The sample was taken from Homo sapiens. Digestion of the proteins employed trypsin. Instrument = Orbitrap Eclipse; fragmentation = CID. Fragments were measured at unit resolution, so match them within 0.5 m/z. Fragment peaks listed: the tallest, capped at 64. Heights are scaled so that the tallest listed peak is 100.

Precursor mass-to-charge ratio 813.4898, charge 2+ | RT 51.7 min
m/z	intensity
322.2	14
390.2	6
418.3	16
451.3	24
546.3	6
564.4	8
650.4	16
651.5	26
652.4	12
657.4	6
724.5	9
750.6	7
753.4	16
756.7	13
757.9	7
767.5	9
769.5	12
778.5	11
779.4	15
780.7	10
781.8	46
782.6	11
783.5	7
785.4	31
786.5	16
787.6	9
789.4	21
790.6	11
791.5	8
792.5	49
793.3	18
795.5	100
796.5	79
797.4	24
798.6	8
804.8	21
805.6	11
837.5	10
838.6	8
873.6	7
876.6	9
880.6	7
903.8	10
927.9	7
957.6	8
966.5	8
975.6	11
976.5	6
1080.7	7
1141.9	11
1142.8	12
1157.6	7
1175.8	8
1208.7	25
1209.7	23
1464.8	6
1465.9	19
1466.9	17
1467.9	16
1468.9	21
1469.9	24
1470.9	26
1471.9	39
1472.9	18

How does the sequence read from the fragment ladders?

The 2+ precursor at m/z 813.4898 corresponds to a neutral mass of 1624.965 Da.

We read the y series from the C-terminus, starting from water plus a proton (19.018):
y1 451.3: +432.3 = K(+304.21)
y2 564.4: +113.1 = L/I
y3 651.5: +87.1 = S
y4 750.6: +99.1 = V
y5 837.5: +86.9 = S
y6 966.5: +129.0 = E
y7 1080.7: +114.2 = N
y 1208.7: +128.0 = maybe Q, or A + G; order not shown
Remainder from the last y ion to MH+: 417.3 = L/I with the terminal +304.21

b ions in order from the N-terminus, measured from a proton (1.007):
b1 418.3: +417.3 = L/I with the terminal +304.21
b 546.3: +128.0 = maybe Q, or A + G; order not shown
b 789.4: +243.1 = maybe D + Q, or E + N, or G + W, or R + S; order not shown
b 876.6: +87.2 = S
b 975.6: +99.0 = V
b 1175.8: +200.2 = maybe A + E, or L/I + S, or T + V; order not shown
Gap between the last b ion and the whole peptide (MH+, less water): 432.2 = K(+304.21)

Putting the steps together: (tmtpro)-L<gap 128.0>NESVSLK(tmtpro). This is not a full sequence. L stands for leucine or isoleucine, which have the same mass.

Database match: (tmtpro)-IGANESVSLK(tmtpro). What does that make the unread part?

The gap of 128.0 is GA, calculated 128.059.
Calculated mass 1624.965 Da; observed 1624.965 Da.

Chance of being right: 99%
Labelled peaks:
  390.2 a1
  418.3 b1
  451.3 y1
  546.3 b3
  564.4 y2
  651.5 y3
  652.4 y3 isotope
  750.6 y4
  789.4 b5
  790.6 b5 isotope
  804.8 prec-18^2
  837.5 y5
  876.6 b6
  957.6 b7-18
  966.5 y6
  975.6 b7
  976.5 b7 isotope
  1080.7 y7
  1157.6 b9-18
  1175.8 b9
  1208.7 y9
  1209.7 y9 isotope